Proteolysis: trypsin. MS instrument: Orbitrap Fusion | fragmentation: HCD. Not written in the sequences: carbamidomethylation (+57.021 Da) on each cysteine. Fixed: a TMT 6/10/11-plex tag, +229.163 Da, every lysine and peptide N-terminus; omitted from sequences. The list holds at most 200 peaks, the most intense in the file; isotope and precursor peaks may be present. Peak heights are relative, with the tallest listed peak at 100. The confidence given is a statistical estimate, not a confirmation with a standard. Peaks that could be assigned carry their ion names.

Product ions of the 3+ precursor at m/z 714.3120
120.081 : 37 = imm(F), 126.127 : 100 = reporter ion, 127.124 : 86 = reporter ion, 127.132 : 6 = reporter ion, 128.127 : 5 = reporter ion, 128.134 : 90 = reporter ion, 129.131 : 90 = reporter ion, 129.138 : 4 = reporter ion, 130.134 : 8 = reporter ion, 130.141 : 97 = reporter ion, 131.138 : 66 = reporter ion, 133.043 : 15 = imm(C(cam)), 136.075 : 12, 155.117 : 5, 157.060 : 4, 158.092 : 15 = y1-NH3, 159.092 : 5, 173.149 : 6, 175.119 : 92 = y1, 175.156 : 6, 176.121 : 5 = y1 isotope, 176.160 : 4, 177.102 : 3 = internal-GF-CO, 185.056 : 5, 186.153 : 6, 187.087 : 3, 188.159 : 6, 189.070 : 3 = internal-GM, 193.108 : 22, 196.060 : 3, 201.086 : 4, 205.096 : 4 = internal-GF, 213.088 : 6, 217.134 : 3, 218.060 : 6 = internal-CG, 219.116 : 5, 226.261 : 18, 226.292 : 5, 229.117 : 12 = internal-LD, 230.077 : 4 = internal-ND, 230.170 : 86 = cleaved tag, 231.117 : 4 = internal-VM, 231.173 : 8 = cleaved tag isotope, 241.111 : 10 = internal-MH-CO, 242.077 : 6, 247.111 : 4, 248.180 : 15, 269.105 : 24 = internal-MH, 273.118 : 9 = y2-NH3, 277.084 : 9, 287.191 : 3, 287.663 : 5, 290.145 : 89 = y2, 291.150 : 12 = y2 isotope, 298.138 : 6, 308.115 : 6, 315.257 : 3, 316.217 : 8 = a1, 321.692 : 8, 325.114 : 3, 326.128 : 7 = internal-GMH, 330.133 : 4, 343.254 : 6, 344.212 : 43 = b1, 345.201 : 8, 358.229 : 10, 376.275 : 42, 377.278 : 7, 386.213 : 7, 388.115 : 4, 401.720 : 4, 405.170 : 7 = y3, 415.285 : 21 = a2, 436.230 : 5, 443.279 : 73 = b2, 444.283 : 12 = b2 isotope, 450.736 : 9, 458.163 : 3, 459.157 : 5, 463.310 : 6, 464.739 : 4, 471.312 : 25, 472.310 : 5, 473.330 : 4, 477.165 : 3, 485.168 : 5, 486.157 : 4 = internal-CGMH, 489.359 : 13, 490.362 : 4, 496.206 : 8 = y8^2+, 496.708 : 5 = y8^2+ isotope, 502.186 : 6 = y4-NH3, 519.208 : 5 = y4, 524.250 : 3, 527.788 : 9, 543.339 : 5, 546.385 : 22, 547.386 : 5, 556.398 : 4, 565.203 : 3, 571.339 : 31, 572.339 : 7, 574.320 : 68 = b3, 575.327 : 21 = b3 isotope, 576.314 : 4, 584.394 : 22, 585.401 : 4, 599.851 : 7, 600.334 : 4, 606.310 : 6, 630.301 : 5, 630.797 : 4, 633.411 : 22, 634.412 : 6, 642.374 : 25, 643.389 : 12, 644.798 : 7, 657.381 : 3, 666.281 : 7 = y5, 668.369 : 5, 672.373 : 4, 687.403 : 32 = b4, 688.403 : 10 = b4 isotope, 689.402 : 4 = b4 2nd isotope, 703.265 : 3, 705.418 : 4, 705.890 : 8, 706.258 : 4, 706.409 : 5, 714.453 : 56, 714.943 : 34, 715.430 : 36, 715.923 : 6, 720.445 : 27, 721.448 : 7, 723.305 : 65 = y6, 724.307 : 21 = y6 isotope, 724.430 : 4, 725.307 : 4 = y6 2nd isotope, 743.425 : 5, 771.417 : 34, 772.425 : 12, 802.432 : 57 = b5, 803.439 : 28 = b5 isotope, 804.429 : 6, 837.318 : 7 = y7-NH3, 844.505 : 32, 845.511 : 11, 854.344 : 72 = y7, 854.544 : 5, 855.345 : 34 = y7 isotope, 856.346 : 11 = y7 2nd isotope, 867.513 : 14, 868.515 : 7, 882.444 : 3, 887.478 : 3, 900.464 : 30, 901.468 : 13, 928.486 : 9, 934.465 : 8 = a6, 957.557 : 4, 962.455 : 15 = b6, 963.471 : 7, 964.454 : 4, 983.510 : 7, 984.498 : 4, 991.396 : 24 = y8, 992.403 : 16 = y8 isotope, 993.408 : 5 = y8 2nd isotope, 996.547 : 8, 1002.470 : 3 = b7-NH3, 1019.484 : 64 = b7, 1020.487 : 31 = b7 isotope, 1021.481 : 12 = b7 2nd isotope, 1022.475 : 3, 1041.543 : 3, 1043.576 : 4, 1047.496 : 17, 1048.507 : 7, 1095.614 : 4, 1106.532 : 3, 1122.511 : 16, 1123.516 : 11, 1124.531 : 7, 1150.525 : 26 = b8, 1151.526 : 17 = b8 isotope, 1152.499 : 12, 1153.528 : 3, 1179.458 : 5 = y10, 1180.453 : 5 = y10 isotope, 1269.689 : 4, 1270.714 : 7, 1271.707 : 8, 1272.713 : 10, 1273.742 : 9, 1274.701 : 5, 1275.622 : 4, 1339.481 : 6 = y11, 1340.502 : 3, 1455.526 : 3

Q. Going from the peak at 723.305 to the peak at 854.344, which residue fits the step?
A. The two peaks differ by 131.039; this matches methionine (M), residue mass 131.040.

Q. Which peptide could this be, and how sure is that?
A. NVMLDCGMHMGFNDDR (0.99)

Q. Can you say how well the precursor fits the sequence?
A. The calculated m/z is 714.3127, so the error is -0.9 ppm.

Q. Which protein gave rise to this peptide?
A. Integrator complex subunit 11 (INTS11, Q5TA45), residues 28 to 43.

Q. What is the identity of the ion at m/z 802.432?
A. Peak at m/z 802.432, assigned b5: the first 5 residues (NVMLD), charge 1+.